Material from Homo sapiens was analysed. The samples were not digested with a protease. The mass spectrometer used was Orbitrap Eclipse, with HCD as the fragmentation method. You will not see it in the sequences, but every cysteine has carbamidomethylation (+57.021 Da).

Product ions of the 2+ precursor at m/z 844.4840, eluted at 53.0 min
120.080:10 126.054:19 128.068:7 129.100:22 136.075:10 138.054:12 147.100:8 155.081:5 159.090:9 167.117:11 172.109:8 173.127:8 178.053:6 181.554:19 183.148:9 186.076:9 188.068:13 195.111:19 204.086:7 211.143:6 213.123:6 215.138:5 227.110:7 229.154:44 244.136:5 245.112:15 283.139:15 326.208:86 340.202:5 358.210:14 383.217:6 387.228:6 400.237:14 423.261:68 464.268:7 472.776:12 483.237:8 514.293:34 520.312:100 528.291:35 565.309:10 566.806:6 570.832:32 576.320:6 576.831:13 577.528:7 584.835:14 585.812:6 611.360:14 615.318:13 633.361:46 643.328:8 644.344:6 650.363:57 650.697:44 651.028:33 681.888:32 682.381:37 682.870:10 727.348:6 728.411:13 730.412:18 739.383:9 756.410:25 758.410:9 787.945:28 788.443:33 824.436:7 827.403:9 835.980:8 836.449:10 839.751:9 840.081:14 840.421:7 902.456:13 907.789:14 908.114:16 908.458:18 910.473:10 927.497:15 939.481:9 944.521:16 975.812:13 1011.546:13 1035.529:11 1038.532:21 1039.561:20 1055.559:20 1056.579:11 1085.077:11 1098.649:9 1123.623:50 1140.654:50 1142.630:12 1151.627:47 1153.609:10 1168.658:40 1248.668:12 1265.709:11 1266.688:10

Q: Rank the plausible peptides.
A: SRRPYLPGQLPPPPL
Certainty: 0.99

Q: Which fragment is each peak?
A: y2 +PL = 229.154, y3 +P = 326.208, y4 +P = 423.261, y5 +P = 520.312, b2 +SR = 244.136, b3 +R = 400.237, b8 2+ = 464.268, b9 +Q = 1055.559, b9 2+ = 528.291, b10 +L = 1168.658, b10 2+ = 584.835, b11 +P = 1265.709, b11 2+ = 633.361, b12 2+ +P = 681.888, b13 2+ +P = 730.412, y2-H2O = 211.143, b2-NH3 = 227.110, b3-NH3 = 383.217, b5-NH3 = 643.328, b6-NH3 = 756.410, b8-NH3 = 910.473, b9-NH3 = 1038.532, b10-NH3 = 1151.627, b10-NH3 2+ = 576.320, b11-NH3 = 1248.668, precursor-NH3 2+ = 835.980, int(PGQ) = 283.139, imm Y = 136.075

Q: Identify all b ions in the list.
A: b2, b3, b8, b9, b10, b11, b12 and b13.

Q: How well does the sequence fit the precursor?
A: Using the theoretical m/z of 844.4858, one obtains an error of -2.1 ppm.

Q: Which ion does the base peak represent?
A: m/z: 520.312 | Ion: y5 | Description: the last 5 residues (PPPPL), charge 1+